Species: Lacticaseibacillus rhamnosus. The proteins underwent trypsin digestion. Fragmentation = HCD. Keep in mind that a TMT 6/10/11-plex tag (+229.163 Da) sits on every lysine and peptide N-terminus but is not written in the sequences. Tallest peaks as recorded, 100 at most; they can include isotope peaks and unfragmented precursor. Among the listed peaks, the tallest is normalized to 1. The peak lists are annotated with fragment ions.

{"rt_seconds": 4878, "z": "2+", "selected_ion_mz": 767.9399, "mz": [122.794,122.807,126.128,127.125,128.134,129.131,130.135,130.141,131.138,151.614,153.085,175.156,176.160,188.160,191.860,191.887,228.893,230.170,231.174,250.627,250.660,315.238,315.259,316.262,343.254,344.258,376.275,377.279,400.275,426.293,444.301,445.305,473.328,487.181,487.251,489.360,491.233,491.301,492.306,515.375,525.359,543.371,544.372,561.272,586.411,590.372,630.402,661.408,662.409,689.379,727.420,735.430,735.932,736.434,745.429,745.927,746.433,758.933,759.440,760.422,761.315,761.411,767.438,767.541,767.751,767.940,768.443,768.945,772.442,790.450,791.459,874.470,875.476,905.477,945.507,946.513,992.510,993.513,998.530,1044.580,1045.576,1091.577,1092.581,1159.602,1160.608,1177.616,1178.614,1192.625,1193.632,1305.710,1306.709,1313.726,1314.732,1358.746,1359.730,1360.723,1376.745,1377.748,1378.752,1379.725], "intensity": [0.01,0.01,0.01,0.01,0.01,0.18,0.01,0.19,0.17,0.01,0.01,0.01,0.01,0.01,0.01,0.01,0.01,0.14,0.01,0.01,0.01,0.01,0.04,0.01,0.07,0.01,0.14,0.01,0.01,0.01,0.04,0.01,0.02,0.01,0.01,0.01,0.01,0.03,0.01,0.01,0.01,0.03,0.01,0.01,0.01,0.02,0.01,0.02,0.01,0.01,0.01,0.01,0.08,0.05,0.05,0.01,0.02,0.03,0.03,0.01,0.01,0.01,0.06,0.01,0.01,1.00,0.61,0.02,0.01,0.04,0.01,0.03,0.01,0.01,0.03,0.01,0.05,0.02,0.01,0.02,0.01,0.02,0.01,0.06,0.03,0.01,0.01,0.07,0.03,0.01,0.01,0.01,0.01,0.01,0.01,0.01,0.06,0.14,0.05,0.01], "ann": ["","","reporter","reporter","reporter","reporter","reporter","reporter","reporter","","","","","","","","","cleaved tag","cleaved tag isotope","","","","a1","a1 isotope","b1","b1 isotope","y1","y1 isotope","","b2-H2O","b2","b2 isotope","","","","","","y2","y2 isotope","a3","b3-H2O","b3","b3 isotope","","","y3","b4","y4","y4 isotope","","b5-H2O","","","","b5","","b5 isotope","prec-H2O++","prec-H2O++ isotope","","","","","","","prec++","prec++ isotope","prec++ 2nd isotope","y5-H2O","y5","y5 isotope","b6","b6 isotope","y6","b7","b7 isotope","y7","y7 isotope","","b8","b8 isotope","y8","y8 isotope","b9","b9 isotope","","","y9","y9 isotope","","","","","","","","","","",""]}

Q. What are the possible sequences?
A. ITVSDEAVDK
Confidence: firm, 99%
Other possibilities: n/a

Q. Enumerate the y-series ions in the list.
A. y1, y2, y3, y4, y5, y6, y7, y8 and y9.

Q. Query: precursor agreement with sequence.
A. Computed m/z 767.9401, giving -0.2 ppm error.

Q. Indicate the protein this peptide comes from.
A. Uncharacterized protein (BWR10_07550, A0A2A5L757), residues 16 to 25.